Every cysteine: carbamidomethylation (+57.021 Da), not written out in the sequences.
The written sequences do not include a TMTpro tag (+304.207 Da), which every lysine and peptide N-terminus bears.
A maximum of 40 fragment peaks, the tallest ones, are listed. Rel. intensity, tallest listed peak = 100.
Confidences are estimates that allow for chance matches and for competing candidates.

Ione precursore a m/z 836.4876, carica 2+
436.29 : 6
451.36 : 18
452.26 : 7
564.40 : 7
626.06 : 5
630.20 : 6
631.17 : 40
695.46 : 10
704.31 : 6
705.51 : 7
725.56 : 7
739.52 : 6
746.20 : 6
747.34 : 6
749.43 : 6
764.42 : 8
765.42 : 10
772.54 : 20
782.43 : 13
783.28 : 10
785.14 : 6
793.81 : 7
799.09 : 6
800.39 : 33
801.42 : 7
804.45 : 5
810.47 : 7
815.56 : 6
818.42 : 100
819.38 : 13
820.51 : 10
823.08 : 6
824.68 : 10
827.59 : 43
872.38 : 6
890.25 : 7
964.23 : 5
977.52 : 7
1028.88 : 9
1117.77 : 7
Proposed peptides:
  MLAELDMLK | very high, 99%
Formula: C62[13C]14H132N12[15N]4O20S2 | Theoretical neutral mass: 1670.9596 Da | Bonds covered: 6 of 8 | Order not shown by the fragments: L2-E4
Fragment annotation: 451.36 -> y1; 564.40 -> y2; 695.46 -> y3; 810.47 -> y4; 436.29 -> b1; 749.43 -> b4; 977.52 -> b6; 827.59 -> p-H2O^2; 452.26 -> y1 13C

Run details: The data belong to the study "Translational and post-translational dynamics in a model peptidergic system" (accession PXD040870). Sample organism: Rattus norvegicus. Tissue lysed, trypsin digested, TMTpro 16-plex labelled and pooled; high pH reversed-phase fractionation (20 fractions) or TiO2/FeNTA phosphopeptide enrichment; nano-LC Orbitrap Fusion Lumos, SPS-MS3. Cleaved with trypsin. MS2 spectra: CID, acquired on Orbitrap Fusion Lumos. Fragment m/z values are accurate only to about 0.5.